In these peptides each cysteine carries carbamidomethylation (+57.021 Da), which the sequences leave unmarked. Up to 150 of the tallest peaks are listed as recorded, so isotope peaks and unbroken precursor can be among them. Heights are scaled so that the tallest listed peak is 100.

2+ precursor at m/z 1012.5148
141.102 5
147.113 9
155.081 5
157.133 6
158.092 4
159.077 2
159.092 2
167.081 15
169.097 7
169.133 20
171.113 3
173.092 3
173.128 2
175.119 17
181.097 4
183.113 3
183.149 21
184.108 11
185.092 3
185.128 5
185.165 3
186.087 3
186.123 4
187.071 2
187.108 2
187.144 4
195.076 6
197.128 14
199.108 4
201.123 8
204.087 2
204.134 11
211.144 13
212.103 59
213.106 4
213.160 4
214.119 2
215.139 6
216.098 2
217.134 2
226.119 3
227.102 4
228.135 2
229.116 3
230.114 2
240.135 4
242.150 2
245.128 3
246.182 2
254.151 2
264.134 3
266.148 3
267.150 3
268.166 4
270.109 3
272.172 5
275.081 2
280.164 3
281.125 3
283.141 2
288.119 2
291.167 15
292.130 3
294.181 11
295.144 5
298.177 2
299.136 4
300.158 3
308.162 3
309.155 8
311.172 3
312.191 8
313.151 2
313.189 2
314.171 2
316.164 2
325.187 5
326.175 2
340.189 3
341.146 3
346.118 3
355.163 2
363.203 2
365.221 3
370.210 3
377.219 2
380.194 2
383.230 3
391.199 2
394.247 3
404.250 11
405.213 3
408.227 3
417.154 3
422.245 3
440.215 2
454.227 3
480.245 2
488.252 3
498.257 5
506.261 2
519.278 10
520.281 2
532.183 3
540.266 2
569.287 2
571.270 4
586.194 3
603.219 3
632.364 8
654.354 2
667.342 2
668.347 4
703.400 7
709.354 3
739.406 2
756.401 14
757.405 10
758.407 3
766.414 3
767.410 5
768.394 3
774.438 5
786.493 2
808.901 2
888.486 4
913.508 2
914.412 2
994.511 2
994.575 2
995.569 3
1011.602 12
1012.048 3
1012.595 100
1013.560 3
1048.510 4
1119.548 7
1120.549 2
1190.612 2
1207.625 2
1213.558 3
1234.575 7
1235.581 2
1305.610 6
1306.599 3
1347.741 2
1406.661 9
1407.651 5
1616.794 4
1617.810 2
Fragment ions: 147.113 = y_1 | 169.133 = a_2 | 186.123 = y_2-H2O | 187.108 = y_2-NH3 | 197.128 = b_2 | 204.134 = y_2 | 270.109 = internal TAD-H2O | 288.119 = internal TAD | 291.167 = y_3 | 294.181 = b_3 | 309.155 = internal PNP | 311.172 = internal VPN | 312.191 = internal PLT | 325.187 = internal NPL | 346.118 = internal ACN | 370.210 = internal NAAL | 383.230 = internal PLTA | 391.199 = b_4-NH3 | 404.250 = y_4 | 408.227 = b_4 | 417.154 = internal ACNA | 488.252 = b_5-NH3 | 498.257 = internal PLTAD | 519.278 = y_5 | 520.281 = y_5 isotope | 632.364 = y_6 | 703.400 = y_7 | 774.438 = y_8 | 808.901 = y_16 2+ | 888.486 = y_9 | 1048.510 = y_10 | 1119.548 = y_11 | 1120.549 = y_11 isotope | 1234.575 = y_12 | 1235.581 = y_12 isotope | 1305.610 = y_13 | 1406.661 = y_14 | 1616.794 = y_16 | 1617.810 = y_16 isotope
Match: PVPNPLTADACNAALDLSGK
Certainty: 0.99
Other contenders: none
PTMs: only the fixed ones; Matched intensity: 29%; Bond coverage: 17 of 19; Peptide ends: one end was not made by the enzyme

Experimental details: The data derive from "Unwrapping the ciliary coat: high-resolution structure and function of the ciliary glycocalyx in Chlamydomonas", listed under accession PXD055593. Biological source: Chlamydomonas reinhardtii. Experimental condition: strain: M32; genotype: wild type; material: isolated cilia. The enzyme used for digestion was trypsin. Recorded with HCD fragmentation (instrument: Q Exactive HF).